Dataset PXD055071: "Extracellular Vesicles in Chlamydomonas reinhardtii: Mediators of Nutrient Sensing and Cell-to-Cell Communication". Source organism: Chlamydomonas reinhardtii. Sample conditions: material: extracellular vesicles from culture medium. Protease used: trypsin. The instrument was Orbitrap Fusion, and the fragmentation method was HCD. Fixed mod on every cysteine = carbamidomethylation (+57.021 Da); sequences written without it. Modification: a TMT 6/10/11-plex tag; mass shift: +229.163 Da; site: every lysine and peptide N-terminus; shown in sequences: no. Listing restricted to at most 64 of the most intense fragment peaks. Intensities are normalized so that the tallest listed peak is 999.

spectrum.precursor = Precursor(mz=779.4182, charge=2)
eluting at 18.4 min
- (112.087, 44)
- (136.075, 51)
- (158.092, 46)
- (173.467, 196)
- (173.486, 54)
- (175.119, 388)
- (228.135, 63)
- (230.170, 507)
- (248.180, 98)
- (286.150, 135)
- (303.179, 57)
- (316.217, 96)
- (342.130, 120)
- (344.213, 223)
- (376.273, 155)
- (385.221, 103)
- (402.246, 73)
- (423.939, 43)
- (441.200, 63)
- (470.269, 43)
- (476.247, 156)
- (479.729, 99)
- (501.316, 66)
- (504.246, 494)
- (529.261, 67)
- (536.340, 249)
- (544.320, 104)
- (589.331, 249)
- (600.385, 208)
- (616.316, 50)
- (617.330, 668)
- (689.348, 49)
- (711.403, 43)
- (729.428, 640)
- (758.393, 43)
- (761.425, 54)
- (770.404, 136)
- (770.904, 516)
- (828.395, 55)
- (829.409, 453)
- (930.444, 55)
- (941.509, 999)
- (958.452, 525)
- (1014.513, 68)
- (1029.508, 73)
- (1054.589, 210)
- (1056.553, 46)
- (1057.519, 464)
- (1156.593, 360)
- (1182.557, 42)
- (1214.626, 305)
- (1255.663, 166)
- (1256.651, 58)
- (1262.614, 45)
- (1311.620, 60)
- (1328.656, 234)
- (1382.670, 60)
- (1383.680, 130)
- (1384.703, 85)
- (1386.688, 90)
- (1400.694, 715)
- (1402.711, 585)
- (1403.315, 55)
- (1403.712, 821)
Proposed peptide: NCLPDEVVVQR
Match confidence: 99%
Other contenders: -
Formula: C63[13C]4H113N18[15N]O21S
Bonds covered: 9 of 10
From protein: Eukaryotic translation initiation factor 6 (EIF6, A8HUE0)
Protein's organism: Chlamydomonas reinhardtii
Order not shown by the fragments: P4-D5
Fragment annotation: 112.087 is imm R-NH3; 158.092 is y1-NH3; 175.119 is y1; 228.135 is internal VQ; 230.170 is tag ion; 286.150 is y2-NH3; 303.179 is y2; 316.217 is a1; 342.130 is internal PDE; 344.213 is b1; 385.221 is y3-NH3; 402.246 is y3; 441.200 is internal PDEV; 476.247 is a2; 501.316 is y4; 504.246 is b2; 589.331 is a3; 600.385 is y5; 617.330 is b3; 729.428 is y6; 770.904 is p-NH3(2+); 829.409 is b5; 941.509 is y8; 958.452 is b6; 1054.589 is y9; 1057.519 is b7; 1156.593 is b8; 1214.626 is y10; 1255.663 is b9